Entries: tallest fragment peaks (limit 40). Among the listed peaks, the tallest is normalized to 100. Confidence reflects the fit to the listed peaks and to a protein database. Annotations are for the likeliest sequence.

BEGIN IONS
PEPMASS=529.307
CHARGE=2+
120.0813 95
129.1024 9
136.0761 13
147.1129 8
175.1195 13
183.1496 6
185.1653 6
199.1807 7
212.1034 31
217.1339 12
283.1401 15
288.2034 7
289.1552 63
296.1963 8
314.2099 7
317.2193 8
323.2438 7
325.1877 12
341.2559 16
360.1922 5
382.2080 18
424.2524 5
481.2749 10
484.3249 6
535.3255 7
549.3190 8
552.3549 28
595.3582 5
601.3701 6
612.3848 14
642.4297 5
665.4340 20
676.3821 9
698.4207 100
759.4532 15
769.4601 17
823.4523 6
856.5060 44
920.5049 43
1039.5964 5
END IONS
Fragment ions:
147.1129	y1 +K
317.2193	y3 +VA
601.3701	y6 +NAV
698.4207	y7 +P
769.4601	y8 +A
289.1552	b2 +(fo)-IF
360.1922	b3 +A
129.1024	y1-18
212.1034	internal-PN
283.1401	internal-APN
382.2080	internal-PNAV
481.2749	internal-PNAVV
120.0813	imm(F)
Best hit: (fo)-IFAPNAVVAK (0.80); alternatively other (0.20)
Precursor neutral mass: 1056.599 Da

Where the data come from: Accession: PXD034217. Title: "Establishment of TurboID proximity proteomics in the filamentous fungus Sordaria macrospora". Organism: Sordaria macrospora. The sample: material: mycelium; medium: Sordaria Westergaard's medium with 50 nM biotin and 40 mg/L arginine; time: 4 days growth; treatment: biotin boost 10 µM, 30 min; extract: biotin affinity purification (Strep-Tactin). The enzyme used for digestion was trypsin. Measured on Q Exactive HF. Peaks come from MaxQuant's processed lists, in which most multiply charged fragments are given as 1+.